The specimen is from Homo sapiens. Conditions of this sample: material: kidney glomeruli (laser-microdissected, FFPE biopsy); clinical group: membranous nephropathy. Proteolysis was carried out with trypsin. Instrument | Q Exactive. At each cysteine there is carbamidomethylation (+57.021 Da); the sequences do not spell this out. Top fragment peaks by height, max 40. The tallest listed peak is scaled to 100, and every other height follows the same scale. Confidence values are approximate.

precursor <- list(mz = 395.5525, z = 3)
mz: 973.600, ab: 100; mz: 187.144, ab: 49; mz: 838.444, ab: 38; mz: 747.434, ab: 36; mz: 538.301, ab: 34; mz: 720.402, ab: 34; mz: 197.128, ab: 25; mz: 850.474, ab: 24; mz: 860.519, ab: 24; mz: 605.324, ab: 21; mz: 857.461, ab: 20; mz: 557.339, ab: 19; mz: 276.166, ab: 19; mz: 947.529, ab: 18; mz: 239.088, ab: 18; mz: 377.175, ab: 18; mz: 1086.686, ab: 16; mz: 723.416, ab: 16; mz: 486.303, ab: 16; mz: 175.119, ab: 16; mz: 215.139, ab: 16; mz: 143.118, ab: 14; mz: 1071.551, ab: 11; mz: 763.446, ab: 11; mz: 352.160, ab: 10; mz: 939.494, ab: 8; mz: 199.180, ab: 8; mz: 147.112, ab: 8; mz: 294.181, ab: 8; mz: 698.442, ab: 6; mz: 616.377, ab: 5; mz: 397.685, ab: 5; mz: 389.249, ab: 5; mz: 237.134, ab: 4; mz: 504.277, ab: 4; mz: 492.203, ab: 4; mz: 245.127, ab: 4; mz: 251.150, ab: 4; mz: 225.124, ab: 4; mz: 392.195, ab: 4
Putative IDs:
1. LDVHYAPTIR (99%)
Share of listed intensity explained: 18%
From protein: Nephrin (NPHS1, O60500)
Location: 734-743
Measured neutral mass: 1183.636 Da
Annotation:
m/z 175.119: y1+
m/z 389.249: y3+
m/z 486.303: y4+
m/z 557.339: y5+
m/z 720.402: y6+
m/z 857.461: y7+
m/z 939.494: y8-NH3+
m/z 1071.551: y9+